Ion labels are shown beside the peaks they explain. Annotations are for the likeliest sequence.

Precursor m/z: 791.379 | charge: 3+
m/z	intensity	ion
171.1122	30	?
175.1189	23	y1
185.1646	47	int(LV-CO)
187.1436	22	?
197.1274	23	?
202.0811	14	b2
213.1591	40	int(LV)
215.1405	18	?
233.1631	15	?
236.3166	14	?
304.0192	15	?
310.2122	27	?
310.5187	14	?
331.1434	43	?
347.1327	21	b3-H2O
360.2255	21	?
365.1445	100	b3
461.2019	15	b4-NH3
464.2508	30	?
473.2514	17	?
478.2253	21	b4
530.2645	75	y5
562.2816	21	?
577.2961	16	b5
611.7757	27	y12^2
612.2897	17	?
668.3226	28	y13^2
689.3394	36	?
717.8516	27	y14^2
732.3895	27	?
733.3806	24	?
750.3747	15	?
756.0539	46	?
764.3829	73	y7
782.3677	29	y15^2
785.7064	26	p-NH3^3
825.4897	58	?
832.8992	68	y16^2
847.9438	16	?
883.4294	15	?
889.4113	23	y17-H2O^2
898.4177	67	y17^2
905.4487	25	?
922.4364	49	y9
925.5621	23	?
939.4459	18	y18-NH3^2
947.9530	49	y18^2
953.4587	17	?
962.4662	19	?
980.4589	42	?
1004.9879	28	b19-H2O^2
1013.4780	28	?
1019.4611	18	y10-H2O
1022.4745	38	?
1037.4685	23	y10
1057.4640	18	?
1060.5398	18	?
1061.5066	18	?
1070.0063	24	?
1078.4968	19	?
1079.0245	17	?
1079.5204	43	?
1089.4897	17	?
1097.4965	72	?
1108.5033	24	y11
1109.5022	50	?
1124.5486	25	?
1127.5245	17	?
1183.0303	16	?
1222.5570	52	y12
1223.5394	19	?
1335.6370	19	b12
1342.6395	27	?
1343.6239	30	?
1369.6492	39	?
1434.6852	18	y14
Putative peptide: NSYLVMTEVLNADGTPHPSNGR, probability 99%
Modified residues: none | Formula: C100H158N30O35S | Neutral mass: 2371.115 Da

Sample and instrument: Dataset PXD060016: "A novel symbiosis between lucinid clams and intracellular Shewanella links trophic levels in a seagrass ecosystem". Gill proteins extracted in SDT buffer and digested with trypsin by FASP; 800 ng of peptides separated on a 75 cm C18 column with a 140 min gradient; Q Exactive HF data-dependent top-15 HCD acquisition. Recorded for this sample: organism: Loripes orbiculatus with symbionts (Candidatus Thiodiazotropha taylori, Shewanella sp.); material: gill tissue; setting: intertidal seagrass sediment. Protein cleavage by trypsin. The instrument in this experiment was Q Exactive HF; ions were fragmented by HCD.